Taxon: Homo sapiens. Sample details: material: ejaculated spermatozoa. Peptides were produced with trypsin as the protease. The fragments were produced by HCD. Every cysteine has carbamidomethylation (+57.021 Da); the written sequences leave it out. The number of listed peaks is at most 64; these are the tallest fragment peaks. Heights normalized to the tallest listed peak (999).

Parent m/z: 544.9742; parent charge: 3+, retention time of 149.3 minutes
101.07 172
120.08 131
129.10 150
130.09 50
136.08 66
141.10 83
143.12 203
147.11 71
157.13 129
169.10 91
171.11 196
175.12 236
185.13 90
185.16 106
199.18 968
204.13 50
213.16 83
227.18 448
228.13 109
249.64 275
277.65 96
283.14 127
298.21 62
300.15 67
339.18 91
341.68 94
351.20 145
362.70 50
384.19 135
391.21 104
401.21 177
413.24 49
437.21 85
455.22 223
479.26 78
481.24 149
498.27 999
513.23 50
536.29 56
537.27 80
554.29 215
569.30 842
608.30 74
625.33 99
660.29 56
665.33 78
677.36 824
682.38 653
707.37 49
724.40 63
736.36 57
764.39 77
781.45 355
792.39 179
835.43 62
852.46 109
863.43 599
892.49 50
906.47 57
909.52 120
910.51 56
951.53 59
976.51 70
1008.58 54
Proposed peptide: VAPANTAVQVIAPPER
Match probability: 0.99
Mass error: +0.8 ppm | Share of listed intensity explained: 57% | Protein match: Actin-related protein T3 (ACTRT3, Q9BYD9)
Marked peaks:
imm Q	101.07
internal AP-CO	141.10
a2	143.12
internal IA-CO	157.13
internal AP	169.10
b2	171.11
y1	175.12
internal IA	185.13
internal VI-CO	185.16
internal VI	213.16
internal VQ	228.13
y4++	249.64
internal PAN	283.14
y3-NH3	384.19
y3	401.21
internal PANTA	455.22
y4-NH3	481.24
y4	498.27
b6-H2O	536.29
b6-NH3	537.27
b6	554.29
y5	569.30
b7-NH3	608.30
b7	625.33
y6	682.38
b8-NH3	707.37
b8	724.40
y7	781.45
b9-NH3	835.43
b9	852.46
y8-NH3	892.49
y8	909.52
b10	951.53
y9	1008.58